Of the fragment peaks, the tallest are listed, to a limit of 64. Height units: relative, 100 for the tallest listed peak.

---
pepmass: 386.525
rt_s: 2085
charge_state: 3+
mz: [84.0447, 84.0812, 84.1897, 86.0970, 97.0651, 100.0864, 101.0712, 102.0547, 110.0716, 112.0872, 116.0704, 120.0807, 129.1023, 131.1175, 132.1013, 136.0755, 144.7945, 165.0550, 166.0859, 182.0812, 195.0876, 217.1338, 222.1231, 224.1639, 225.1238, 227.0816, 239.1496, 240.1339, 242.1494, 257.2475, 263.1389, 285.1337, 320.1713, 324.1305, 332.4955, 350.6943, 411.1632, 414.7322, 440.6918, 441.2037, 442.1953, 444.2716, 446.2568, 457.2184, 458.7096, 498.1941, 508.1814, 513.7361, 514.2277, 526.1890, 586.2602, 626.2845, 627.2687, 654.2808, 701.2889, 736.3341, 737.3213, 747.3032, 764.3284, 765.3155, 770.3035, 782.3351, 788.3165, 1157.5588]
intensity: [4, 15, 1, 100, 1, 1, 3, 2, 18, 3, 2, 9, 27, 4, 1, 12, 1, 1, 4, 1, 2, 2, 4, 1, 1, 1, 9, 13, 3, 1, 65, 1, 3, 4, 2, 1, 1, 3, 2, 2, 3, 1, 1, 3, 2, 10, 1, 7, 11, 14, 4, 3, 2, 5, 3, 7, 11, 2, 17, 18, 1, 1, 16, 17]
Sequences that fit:
1. IQKSDEGHPF (confidence 0.99)
Modifications: none; Formula: C51H76N14O17; Matched intensity: 60%; Cleavages seen: 7 of 9; Precursor neutral mass: 1156.553 Da
Peak labels:
| m/z | ion |
|---|---|
| 166.0859 | y1+ |
| 263.1389 | y2+ |
| 457.2184 | y4+ |
| 586.2602 | y5+ |
| 701.2889 | y6+ |
| 788.3165 | y7+ |
| 458.7096 | y8++ |
| 242.1494 | b2+ |
| 770.3035 | y7-H2O+ |
| 513.7361 | y9-H2O++ |
| 514.2277 | y9-NH3++ |
| 225.1238 | b2-NH3+ |
| 1157.5588 | parent+ |
| 195.0876 | internal GH |
| 324.1305 | internal EGH |
| 84.0447 | imm(E-H2O) |
| 84.0812 | imm(K-NH3) |
| 86.0970 | imm(L/I) |
| 101.0712 | imm(Q) |
| 102.0547 | imm(E) |
| 110.0716 | imm(H) |
| 120.0807 | imm(F) |

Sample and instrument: Taxon: Homo sapiens. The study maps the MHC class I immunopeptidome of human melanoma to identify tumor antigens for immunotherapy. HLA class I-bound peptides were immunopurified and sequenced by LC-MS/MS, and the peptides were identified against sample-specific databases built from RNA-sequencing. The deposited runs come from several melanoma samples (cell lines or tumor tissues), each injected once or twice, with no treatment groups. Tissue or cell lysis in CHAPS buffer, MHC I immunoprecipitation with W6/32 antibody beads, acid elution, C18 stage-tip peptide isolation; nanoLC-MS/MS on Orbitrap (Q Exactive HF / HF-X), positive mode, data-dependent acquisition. The peptides were analyzed without enzymatic digestion.